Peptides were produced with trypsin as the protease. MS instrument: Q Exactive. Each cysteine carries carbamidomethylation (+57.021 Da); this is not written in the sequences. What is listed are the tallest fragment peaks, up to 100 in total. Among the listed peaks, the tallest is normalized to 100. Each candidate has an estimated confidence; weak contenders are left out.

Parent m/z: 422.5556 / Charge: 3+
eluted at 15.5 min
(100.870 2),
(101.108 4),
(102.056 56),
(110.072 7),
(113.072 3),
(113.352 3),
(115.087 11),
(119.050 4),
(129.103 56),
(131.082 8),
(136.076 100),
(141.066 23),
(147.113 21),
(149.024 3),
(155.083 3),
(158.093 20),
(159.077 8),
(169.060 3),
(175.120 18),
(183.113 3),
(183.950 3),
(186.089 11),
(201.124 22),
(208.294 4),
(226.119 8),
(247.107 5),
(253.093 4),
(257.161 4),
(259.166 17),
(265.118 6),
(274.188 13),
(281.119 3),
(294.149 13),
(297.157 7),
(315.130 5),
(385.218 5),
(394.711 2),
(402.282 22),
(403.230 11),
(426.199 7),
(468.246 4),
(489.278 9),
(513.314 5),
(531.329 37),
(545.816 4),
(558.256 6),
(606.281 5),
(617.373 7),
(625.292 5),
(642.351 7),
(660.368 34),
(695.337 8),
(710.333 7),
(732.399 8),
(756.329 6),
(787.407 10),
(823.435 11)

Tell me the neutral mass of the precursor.
1264.645 Da, calculated as (m/z − 1.00728) × 3.

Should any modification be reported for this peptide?
None to report.

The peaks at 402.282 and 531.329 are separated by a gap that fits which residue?
Difference 129.047, in line with glutamate (E) (residue mass 129.043).

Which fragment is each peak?
147.113 is y1 +K; 402.282 is y3 +VR; 531.329 is y4 +E; 660.368 is y5 +E; 823.435 is y6 +Y; 606.281 is b5; 129.103 is y1-H2O; 513.314 is y4-H2O; 257.161 is y4-H2O++; 642.351 is y5-H2O; 226.119 is b2-NH3; 113.072 is b2-H2O++; 297.157 is b3-NH3; 426.199 is b4-NH3; 101.108 is a1; 315.130 is int(NAE); 385.218 is int(EVR); 102.056 is immonium E; 136.076 is immonium Y

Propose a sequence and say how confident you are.
#1 KNAEYEEVRK (prob. 0.99)

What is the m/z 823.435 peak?
m/z 823.435 = y6; the last 6 residues (YEEVRK), charge 1+.